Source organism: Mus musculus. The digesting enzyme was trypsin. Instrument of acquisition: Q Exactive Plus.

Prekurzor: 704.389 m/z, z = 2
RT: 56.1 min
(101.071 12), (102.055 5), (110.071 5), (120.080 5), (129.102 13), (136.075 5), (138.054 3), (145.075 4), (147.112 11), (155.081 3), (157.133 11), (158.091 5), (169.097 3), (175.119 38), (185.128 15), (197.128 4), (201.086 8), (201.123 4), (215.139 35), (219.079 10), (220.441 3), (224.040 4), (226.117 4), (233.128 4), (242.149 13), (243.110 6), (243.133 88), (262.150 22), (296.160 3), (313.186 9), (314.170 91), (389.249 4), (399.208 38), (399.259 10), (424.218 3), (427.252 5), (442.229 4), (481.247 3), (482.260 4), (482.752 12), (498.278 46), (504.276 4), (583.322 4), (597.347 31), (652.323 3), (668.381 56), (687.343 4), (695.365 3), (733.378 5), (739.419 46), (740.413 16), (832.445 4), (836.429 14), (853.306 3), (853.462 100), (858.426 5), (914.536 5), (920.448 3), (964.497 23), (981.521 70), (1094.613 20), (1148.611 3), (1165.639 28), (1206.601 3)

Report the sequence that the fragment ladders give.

The precursor is at m/z 704.389, its charge is 2+, and its neutral mass is 1406.763 Da.

y series | from C-terminus | start H2O + H+ (19.018):
y1 175.119: +156.101 = R
y2 262.150: +87.031 = S
y3 399.208: +137.058 = H
y4 498.278: +99.070 = V
y5 597.347: +99.069 = V
y6 668.381: +71.034 = A
y7 739.419: +71.038 = A
y8 853.462: +114.043 = N
y9 981.521: +128.059 = Q
y10 1094.613: +113.092 = L/I
y11 1165.639: +71.026 = A
Last y ion to whole peptide (MH+): 242.13 = a gap that fits E + L/I, or K + N (order open)

b ladder from the N-terminus, baseline proton = 1.007:
b2 243.133: +242.126 = a gap that fits E + L/I, or K + N (order open)
b3 314.170: +71.037 = A
b4 427.252: +113.082 = L/I

Partial sequence: [242.126 Da]ALQNAAVVHSR. Each L may be isoleucine.

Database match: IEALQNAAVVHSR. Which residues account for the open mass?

Gap 242.126 -> IE (242.127)
Calculated mass 1406.763 Da; observed 1406.763 Da.

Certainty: very strong
Assignments: 853.462: y8, 314.170: b3, 243.133: b2, 981.521: y9, 668.381: y6, 739.419: y7, 498.278: y4, 399.208: y3, 175.119: y1, 215.139: a2, 597.347: y5, 1165.639: y11, 964.497: y9-NH3, 262.150: y2, 1094.613: y10, 185.128: int. AL, 836.429: y8-NH3, 242.149: int. LQ, 101.071: imm. Q, 482.752: y9-NH3++, 157.133: int. AL-CO, 399.259: a4, 313.186: int. ALQ, 201.086: int. EA, 243.110: int. QN, 158.091: y1-NH3, 427.252: b4, 110.071: imm. H, 102.055: imm. E, 482.260: y9-H2O++, 583.322: y11++, 442.229: int. EALQ, 1148.611: y11-NH3, 296.160: b3-H2O, 652.323: b6-NH3, 481.247: y4-NH3